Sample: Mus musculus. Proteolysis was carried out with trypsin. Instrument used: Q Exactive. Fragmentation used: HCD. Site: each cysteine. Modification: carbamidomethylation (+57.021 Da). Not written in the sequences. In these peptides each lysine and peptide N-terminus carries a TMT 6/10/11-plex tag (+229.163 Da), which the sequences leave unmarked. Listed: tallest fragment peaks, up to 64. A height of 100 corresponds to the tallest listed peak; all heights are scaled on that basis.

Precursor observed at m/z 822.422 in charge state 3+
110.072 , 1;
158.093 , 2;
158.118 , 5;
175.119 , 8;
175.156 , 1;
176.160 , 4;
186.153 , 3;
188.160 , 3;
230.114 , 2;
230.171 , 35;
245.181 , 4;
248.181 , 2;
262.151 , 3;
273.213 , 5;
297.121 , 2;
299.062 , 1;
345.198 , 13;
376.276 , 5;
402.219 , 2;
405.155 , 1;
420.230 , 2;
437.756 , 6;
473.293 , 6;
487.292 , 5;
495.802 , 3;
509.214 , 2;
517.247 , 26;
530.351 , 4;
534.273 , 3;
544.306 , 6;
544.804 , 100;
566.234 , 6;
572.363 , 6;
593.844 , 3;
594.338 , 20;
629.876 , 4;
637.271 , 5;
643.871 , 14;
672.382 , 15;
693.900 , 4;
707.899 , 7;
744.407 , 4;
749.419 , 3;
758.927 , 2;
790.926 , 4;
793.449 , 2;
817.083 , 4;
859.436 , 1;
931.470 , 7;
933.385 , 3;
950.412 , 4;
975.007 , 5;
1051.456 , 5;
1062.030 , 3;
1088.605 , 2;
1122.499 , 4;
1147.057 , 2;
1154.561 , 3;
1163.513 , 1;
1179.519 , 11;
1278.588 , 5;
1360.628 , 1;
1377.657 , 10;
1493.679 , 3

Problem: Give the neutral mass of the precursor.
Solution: M = (m/z − 1.00728) × 3 = 2464.244 Da.

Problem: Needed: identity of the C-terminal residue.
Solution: R, that is, arginine.

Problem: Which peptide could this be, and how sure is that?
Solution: DGN[+0.9840]KVDVVGATQGQAGSCSR
Match confidence: 99%
Lower-ranked matches: nothing close

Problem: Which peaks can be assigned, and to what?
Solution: 158.093 y1-NH3; 175.119 y1; 230.114 internal TQ; 230.171 intact tag; 262.151 y2; 345.198 b1; 402.219 b2; 405.155 y3-NH3; 437.756 b4(2+); 473.293 internal N[+0.9840]K; 487.292 b5(2+); 509.214 y4; 517.247 b3; 544.804 b6(2+); 566.234 y5; 572.363 internal N[+0.9840]KV; 594.338 b7(2+); 637.271 y6; 643.871 b8(2+); 672.382 b9(2+); 707.899 b10(2+); 749.419 b11-H2O(2+); 933.385 y9-NH3; 950.412 y9; 975.007 y17(2+); 1051.456 y10; 1088.605 b6; 1122.499 y11; 1179.519 y12; 1278.588 y13; 1360.628 y14-NH3; 1377.657 y14

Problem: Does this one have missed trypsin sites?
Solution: n = 1; after K4.

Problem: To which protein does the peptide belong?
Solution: Eukaryotic translation initiation factor 4B (Eif4b, Q8BGD9), residues 526 to 545.